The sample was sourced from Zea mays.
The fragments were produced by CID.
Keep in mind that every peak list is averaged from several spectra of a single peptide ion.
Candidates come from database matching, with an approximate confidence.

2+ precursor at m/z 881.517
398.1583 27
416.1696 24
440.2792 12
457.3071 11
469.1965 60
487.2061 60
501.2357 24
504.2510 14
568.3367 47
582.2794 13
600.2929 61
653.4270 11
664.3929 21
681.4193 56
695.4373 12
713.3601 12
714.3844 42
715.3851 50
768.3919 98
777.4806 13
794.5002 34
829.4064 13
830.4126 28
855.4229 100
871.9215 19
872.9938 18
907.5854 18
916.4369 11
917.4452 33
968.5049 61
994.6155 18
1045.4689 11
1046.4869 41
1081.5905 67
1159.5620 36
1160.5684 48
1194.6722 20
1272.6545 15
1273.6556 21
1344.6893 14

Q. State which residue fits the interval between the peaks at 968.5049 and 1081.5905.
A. The difference is 113.0856, which corresponds to leucine or isoleucine (L/I), residue mass 113.0841.

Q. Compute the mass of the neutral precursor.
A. 1761.019 Da, where the mass equals 2 times (m/z − 1.00728).

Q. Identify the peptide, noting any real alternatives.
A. IVINQILLSPGIYYR
Est. probability: 99%

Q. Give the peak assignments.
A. 440.2792 [b4+]; 501.2357 [y3+]; 568.3367 [b5+]; 653.4270 [a6+]; 664.3929 [b6-NH3+]; 681.4193 [b6+]; 768.3919 [y6+]; 777.4806 [b7-NH3+]; 794.5002 [b7+]; 855.4229 [y7+]; 872.9938 [precursor-NH3++]; 907.5854 [b8+]; 968.5049 [y8+]; 994.6155 [b9+]; 1081.5905 [y9+]; 1194.6722 [y10+]

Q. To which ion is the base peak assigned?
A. The peak at m/z 855.4229 is the ion y7+, which here means the last 7 residues (SPGIYYR), charge 1+.

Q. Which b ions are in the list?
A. b4, b5, b6, b7, b8 and b9.

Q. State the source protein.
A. DNA-directed RNA polymerase subunit beta (rpoB, P16023), residues 119 to 133.